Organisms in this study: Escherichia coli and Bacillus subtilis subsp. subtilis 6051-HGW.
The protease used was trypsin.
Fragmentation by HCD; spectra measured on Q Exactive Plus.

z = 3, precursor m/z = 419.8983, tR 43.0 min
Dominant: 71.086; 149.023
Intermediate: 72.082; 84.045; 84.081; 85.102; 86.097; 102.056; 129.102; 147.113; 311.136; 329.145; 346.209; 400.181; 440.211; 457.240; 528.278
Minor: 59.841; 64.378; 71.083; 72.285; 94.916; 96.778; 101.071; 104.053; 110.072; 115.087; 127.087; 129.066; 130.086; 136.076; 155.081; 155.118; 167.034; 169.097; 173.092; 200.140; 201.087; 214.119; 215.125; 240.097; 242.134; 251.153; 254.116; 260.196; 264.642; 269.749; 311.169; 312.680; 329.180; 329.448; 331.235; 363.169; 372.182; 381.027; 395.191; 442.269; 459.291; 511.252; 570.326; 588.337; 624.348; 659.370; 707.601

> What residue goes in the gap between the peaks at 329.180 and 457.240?
The residue matching the gap of 128.060 is glutamine (Q), residue mass 128.059.

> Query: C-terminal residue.
Lysine (K)

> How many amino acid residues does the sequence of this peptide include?
A total of 12 residues.

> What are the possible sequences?
KAEQAAAEQALK (confidence 99%)

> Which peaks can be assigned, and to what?
84.045: immonium E-18, 84.081: immonium K-17, 86.097: immonium L/I, 101.071: immonium Q, 102.056: immonium E, 129.102: y1-18, 130.086: y1-17, 147.113: y1, 200.140: b2, 214.119: int(AAA), 260.196: y2, 264.642: b5^2, 311.136: int(AEQ-18), 311.169: b3-18, 329.145: int(AEQ), 329.180: b3, 331.235: y3, 400.181: int(AEQA), 440.211: b4-17, 442.269: y4-17, 457.240: b4, 459.291: y4, 511.252: b5-17, 528.278: b5, 570.326: y5-18, 588.337: y5, 659.370: y6

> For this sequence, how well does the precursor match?
Calculated m/z 419.8981 implies an error of +0.5 ppm.

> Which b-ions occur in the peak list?
b2, b3, b4 and b5.

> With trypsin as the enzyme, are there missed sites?
The peptide has 1, after K1.

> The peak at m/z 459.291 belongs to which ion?
The peak at m/z 459.291 belongs to y4, i.e. the last 4 residues (QALK), charge 1+.